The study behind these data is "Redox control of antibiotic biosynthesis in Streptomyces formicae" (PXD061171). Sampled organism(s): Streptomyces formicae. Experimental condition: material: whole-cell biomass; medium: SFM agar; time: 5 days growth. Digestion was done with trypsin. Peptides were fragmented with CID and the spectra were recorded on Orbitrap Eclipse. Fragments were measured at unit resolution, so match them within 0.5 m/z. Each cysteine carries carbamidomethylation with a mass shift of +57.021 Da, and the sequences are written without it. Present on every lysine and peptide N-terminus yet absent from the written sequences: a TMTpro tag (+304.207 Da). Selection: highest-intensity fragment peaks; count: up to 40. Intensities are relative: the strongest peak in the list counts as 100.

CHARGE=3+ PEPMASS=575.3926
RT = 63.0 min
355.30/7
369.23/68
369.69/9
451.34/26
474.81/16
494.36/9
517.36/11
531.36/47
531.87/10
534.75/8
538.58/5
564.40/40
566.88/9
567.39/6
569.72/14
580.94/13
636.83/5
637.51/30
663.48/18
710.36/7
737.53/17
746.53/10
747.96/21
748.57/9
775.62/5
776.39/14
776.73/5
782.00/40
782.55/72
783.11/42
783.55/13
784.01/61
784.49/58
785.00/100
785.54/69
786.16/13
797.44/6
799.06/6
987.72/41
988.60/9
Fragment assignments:
- y1, 451.34
- y2, 564.40
- y3, 663.48
- y4, 776.73
- y6, 987.72
- y6^2, 494.36
- b1, 737.53
- b1^2, 369.23
- b3^2, 474.81
- b4^2, 531.36
- b5^2, 580.94
- b6^2, 637.51
- parent-H2O^3, 569.72
- y6 isotope, 988.60
Assignment: KPNLVLK
Assignment confidence: firm
Modified residues: only the fixed ones
Theoretical neutral mass: 1723.1542 Da
Mass error: +1.0 ppm
Source protein: Cytochrome oxidase biogenesis protein Sco1/SenC/PrrC, putative copper metallochaperone (KY5_3981, A0A291QBB5)
Position in protein: 83-89
Precursor neutral mass: 1723.156 Da
Order not fixed by the main ion series: P2-N3